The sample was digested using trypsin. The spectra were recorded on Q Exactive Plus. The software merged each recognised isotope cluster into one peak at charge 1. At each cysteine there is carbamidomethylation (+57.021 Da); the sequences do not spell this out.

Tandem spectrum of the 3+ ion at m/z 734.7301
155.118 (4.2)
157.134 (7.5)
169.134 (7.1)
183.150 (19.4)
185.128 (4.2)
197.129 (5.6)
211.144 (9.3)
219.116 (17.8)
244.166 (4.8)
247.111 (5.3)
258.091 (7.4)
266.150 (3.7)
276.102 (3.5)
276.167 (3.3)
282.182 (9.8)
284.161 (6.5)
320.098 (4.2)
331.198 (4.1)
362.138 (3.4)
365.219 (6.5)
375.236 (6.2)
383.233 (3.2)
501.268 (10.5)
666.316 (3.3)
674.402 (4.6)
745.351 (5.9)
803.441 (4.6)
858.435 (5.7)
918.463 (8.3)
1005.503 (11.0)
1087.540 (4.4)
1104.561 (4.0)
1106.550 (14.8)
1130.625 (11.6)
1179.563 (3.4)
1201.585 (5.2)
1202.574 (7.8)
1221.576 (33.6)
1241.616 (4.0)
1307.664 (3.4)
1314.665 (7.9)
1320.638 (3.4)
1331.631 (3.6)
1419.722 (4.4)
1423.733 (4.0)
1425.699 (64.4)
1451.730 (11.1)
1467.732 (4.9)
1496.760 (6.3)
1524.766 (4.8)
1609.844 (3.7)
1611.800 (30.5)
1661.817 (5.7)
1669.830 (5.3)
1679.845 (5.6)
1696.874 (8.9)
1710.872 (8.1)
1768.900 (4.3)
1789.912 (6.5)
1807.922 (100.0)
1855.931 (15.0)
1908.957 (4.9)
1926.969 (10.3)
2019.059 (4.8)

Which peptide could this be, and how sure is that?
ALPLPVSVPSHCALMKPAADK 0.99

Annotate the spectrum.
y17 = 1807.922, y13 = 1425.699, y15 = 1611.800, LP-28 internal = 183.150, y5 = 501.268, b3 = 282.182, LP internal = 211.144, y16 = 1710.872, a2 = 157.134, PV-28 internal = 169.134, PVS internal = 284.161, y17-18 = 1789.912, PV internal = 197.129, y14 = 1524.766, b2 = 185.128, y10 = 1104.561, y11 = 1241.616, PVS-18 internal = 266.150

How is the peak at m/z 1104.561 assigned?
That peak, m/z 1104.561, is y10: the last 10 residues (CALMKPAADK), charge 1+.

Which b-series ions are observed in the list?
b2 and b3.

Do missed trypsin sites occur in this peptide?
Zero missed sites.